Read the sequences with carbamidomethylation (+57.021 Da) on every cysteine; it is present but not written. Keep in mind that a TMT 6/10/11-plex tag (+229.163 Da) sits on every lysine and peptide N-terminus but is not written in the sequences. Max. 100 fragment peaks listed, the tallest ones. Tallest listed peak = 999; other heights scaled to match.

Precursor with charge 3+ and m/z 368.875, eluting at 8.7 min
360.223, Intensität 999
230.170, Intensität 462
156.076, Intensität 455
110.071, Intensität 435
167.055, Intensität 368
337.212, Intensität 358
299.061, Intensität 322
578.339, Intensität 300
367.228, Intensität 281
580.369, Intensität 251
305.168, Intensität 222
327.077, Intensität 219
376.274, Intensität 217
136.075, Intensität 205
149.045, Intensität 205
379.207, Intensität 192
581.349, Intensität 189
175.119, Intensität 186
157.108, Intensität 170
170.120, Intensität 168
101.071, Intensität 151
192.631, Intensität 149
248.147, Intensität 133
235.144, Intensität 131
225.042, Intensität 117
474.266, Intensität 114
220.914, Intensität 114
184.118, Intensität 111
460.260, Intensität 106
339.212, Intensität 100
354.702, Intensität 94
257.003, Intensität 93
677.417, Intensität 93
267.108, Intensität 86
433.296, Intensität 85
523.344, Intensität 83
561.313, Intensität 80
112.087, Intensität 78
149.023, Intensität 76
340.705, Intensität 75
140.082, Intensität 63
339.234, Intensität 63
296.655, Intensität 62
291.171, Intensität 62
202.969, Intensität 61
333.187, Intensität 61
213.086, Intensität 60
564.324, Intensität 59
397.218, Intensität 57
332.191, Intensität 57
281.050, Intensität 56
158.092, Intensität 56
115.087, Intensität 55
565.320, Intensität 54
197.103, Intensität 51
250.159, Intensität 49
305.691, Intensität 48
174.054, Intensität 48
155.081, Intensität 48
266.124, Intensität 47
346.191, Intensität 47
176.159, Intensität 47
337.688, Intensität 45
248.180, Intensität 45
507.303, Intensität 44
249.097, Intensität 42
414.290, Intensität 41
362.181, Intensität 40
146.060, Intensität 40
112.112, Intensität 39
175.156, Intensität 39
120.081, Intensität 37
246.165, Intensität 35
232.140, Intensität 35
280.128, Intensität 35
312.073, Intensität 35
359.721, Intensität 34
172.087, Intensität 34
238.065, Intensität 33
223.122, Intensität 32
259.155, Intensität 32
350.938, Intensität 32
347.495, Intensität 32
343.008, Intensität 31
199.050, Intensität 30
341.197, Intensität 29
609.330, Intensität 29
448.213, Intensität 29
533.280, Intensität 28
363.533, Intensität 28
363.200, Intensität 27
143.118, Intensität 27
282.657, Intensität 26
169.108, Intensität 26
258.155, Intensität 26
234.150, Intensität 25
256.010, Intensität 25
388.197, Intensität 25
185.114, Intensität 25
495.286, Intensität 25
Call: HQNVLQH
Estimated confidence: 0.70
Not ruled out: none in contention
Marked peaks:
156.076  y1
397.218  y3
367.228  b1
184.118  b1^2
495.286  b2
248.147  b2^2
609.330  b3
305.168  b3^2
354.702  b4^2
266.124  y2-H2O
267.108  y2-NH3
379.207  y3-H2O
296.655  b3-NH3^2
346.191  b4-NH3^2
339.234  a1
363.200  precursor-NH3^3
101.071  Q immonium
110.071  H immonium
230.170  intact tag
363.533  precursor-NH3^3+i

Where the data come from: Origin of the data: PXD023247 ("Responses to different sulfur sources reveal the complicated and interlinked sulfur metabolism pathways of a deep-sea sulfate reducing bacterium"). Sample origin: Oceanidesulfovibrio marinus. Recorded for this sample: run type: fraction series; strain: CS1; material: cells. The sample was digested using trypsin. MS instrument: Q Exactive Plus | fragmentation: HCD.